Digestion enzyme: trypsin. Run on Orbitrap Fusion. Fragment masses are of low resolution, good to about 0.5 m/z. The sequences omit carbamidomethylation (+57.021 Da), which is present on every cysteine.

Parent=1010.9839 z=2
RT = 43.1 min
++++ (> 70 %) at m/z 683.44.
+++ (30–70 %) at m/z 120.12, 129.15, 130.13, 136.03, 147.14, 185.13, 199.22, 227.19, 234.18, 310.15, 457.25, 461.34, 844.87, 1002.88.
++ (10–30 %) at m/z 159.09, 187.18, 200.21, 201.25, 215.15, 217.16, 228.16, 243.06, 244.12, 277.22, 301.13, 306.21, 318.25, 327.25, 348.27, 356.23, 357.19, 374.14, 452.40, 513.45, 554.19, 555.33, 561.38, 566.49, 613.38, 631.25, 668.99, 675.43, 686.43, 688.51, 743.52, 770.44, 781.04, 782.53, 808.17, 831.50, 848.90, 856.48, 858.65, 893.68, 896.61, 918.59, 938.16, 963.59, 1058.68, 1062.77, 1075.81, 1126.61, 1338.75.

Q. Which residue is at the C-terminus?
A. Lysine (K).

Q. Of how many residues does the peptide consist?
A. Peptide length = 15 residues.

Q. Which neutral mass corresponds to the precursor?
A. The neutral mass is 2019.953 Da, from (m/z − 1.00728) × 2.

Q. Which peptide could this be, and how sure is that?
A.
1. WFNTNYHYIVPEFYK [0.99]

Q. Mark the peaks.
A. 120.12 immonium F, 129.15 y1-H2O+, 136.03 immonium Y, 147.14 y1+, 306.21 a2+, 310.15 y2+, 457.25 y3+, 683.44 y5+, 782.53 y6+, 844.87 y13++, 938.16 b14++, 963.59 b7+, 1002.88 prec-NH3++, 1058.68 y8+, 1126.61 b8+, 1338.75 b10+